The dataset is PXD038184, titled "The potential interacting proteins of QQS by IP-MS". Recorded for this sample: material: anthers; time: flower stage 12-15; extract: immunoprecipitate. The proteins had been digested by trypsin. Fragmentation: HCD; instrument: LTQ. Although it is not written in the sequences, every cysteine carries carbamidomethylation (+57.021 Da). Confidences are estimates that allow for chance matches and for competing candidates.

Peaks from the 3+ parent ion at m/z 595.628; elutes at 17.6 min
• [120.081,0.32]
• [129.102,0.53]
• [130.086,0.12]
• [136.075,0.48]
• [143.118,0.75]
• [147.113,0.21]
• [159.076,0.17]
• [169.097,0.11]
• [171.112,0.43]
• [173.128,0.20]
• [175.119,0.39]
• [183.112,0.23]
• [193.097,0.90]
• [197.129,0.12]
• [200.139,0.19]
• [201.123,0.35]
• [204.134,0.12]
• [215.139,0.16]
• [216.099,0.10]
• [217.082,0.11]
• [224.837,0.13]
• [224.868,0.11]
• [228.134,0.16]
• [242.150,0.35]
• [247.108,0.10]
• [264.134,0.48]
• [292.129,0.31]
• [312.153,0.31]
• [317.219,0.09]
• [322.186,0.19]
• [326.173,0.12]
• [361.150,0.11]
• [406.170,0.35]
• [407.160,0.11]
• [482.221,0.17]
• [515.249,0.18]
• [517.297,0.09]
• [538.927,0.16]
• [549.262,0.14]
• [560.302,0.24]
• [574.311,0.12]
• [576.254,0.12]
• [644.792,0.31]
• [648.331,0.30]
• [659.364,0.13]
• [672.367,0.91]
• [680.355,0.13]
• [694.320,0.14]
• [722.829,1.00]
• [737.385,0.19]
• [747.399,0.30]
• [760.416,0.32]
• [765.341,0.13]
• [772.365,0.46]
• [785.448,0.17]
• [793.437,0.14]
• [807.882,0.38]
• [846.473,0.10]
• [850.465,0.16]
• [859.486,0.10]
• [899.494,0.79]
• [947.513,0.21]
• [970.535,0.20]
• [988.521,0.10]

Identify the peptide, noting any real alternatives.
GLAVGVHNEEGRDEFR
Assignment confidence: 0.99
Other candidates: none close

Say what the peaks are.
722.83 = y12++, 143.12 = a2+, 772.37 = y13++, 171.11 = b2+, 175.12 = y1+, 807.88 = y14++, 242.15 = b3+, 120.08 = immonium F, 644.79 = y10++, 322.19 = y2+, 515.25 = y13+++, 228.13 = internal AVG, 538.93 = y14+++, 694.32 = y11++, 576.25 = y9++